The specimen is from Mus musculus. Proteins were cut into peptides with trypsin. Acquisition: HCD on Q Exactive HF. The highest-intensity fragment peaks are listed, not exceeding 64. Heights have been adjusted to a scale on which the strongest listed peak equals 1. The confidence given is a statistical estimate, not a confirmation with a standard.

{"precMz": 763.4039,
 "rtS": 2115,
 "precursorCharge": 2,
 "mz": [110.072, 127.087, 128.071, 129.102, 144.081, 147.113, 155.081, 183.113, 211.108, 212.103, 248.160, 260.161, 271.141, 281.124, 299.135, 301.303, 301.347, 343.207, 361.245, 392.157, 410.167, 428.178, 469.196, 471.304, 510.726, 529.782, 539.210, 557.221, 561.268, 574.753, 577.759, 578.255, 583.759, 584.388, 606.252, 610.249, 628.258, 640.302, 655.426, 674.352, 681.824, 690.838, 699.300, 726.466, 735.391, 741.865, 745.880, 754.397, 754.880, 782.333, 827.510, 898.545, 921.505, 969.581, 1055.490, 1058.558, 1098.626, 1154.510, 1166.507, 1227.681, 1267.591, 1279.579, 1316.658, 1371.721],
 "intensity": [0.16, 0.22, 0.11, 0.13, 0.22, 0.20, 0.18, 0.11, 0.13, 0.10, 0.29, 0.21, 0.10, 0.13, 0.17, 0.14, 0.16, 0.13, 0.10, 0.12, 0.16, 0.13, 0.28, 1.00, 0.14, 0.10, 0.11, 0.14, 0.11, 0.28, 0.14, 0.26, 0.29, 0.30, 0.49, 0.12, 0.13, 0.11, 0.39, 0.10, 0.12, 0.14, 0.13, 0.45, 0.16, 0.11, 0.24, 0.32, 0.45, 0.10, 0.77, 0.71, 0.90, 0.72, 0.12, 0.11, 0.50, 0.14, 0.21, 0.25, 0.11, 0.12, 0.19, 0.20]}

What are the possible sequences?
GPGSEEAATAALPARK - confident, 99%

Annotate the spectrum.
mz,ion
471.304,y4
827.510,y8
969.581,y10
898.545,y9
1098.626,y11
726.466,y7
655.426,y6
754.397,precursor-H2O++
584.388,y5
1227.681,y12
127.087,a2
1371.721,y14
147.113,y1
155.081,b2
299.135,b4
410.167,b5-H2O
557.221,b6
281.124,b4-H2O
699.300,b8
129.102,y1-H2O
428.178,b5
628.258,b7
610.249,b7-H2O
539.210,b6-H2O
271.141,a4
782.333,b9-H2O
212.103,b3

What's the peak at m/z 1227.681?
That's y12 at m/z 1227.681, in other words the last 12 residues (EEAATAALPARK), charge 1+.

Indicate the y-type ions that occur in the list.
y1, y4, y5, y6, y7, y8, y9, y10, y11, y12 and y14.